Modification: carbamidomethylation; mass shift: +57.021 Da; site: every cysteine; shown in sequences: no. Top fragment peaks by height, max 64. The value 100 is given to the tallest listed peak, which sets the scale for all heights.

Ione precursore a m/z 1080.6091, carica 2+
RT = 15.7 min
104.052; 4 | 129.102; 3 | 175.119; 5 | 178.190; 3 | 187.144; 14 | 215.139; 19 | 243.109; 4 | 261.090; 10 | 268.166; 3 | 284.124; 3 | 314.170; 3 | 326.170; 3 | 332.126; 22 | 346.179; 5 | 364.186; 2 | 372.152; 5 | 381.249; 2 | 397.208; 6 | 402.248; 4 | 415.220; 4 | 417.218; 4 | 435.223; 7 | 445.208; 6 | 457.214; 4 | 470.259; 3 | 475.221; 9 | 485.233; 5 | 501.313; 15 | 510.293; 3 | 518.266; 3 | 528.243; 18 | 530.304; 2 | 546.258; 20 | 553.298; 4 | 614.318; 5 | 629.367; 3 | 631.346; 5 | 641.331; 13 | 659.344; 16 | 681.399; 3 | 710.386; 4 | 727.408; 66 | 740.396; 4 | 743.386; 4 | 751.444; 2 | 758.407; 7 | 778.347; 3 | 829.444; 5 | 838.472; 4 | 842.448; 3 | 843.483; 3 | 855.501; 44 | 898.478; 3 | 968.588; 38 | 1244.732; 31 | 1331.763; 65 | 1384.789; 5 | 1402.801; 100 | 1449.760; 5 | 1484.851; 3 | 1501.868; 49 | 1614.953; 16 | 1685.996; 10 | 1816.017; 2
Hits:
- TLMEALVASYLIKPEVQVR (confidence 99%)
Elemental formula: C98H166N24O28S
Calculated mass: 2159.2024 Da
Error: +0.6 ppm
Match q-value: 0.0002
Measured neutral mass: 2159.204 Da
Residues the ladder does not order: T1-L2, Y10-L11, P14-E15, Q17-V18
Ions assigned:
y12 1402.80
y6 727.41
y11 1331.76
y13 1501.87
y7 855.50
y8 968.59
y10 1244.73
internal-MEA 332.13
b5 546.26
b2 215.14
b5-H2O 528.24
b6 659.34
y14 1614.95
y4 501.31
a2 187.14
b6-H2O 641.33
internal-ME 261.09
y15 1686.00
b4 475.22
internal-ASYL 435.22
b7 758.41
internal-LMEA 445.21
a6 631.35
y12-H2O 1384.79
y1 175.12
b3 346.18
b8 829.44
internal-PEVQV 553.30
y7-NH3 838.47
y6-NH3 710.39
b7-H2O 740.40
M immonium 104.05
y3 402.25
b4-H2O 457.21
y13-NH3 1484.85
internal-EAL 314.17
a5 518.27
internal-PEV 326.17
internal-SYL 364.19
y13++ 751.44

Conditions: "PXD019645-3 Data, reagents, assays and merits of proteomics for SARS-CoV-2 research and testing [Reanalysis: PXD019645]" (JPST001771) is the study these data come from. Conditions of this sample: material: cells. The proteins were cleaved with trypsin. Acquisition was done on Orbitrap Fusion Lumos.